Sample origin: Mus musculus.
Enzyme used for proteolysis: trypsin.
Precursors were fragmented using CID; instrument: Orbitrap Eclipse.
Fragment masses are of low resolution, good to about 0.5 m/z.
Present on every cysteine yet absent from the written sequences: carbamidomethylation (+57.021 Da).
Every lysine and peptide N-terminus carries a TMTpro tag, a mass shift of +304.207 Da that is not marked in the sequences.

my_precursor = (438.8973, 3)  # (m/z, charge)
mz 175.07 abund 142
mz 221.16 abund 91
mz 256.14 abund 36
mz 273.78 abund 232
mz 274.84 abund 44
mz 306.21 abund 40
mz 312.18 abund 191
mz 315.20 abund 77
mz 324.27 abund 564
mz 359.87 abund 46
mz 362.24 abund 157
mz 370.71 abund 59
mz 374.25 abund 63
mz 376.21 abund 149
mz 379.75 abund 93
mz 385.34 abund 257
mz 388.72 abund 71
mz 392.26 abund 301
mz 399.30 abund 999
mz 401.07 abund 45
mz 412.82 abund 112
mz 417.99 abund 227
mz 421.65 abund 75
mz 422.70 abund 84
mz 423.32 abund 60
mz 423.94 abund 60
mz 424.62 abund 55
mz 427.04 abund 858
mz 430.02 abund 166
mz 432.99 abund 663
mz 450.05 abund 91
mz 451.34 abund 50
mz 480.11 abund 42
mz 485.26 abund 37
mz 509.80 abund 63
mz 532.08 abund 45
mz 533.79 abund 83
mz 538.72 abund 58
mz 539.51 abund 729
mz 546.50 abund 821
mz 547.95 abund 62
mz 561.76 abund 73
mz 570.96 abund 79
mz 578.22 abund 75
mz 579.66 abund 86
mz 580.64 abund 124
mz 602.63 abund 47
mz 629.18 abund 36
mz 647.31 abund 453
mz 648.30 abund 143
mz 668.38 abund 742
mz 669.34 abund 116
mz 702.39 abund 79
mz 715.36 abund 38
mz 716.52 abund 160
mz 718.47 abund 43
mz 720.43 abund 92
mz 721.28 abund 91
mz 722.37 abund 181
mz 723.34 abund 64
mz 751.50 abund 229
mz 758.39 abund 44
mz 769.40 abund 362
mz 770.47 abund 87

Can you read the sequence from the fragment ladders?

Taking the precursor at m/z 438.8973 with its charge of 3+, we get a neutral mass of 1313.670 Da.

y ladder as read from the C-terminus, with water plus a proton (19.018) as the base:
y1 175.07: +156.05 = R
y2 312.18: +137.11 = H
y3 399.30: +87.12 = S
y5 647.31: +248.01 = possibly F + T, or M(+15.99) + T (order not shown)
Whole peptide (MH+) minus the last y ion: 667.37 = a gap (residues unknown)

b ions read from the N-terminal end; the starting point is a proton (1.007):
b1 392.26: +391.25 = S with the terminal +304.21
b3 668.38: +276.12 = possibly E + F, or E + M(+15.99), or L/I + Y (order not shown)
b4 769.40: +101.02 = T

Between the cleavages of b 769.40 and y 399.30, by the precursor mass: 146.98 = F

What the steps support is S(276.12 Da)TFSHR; they leave the rest open.

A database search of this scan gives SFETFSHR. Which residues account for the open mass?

FE weighs 276.111, for the gap of 276.12.
Peptide mass: 1313.669 Da (calculated).

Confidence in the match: 99%
Ions assigned: y1 175.07; y4²⁺ 273.78; y2 312.18; y5²⁺ 324.27; b4-H2O²⁺ 376.21; y6-H2O²⁺ 379.75; b4²⁺ 385.34; y6²⁺ 388.72; b1 392.26; y3 399.30; parent-H2O³⁺ 432.99; b7²⁺ 570.96; y5 647.31; y5 isotope 648.30; b3 668.38; b3 isotope 669.34; y6-H2O 758.39; b4 769.40; b4 isotope 770.47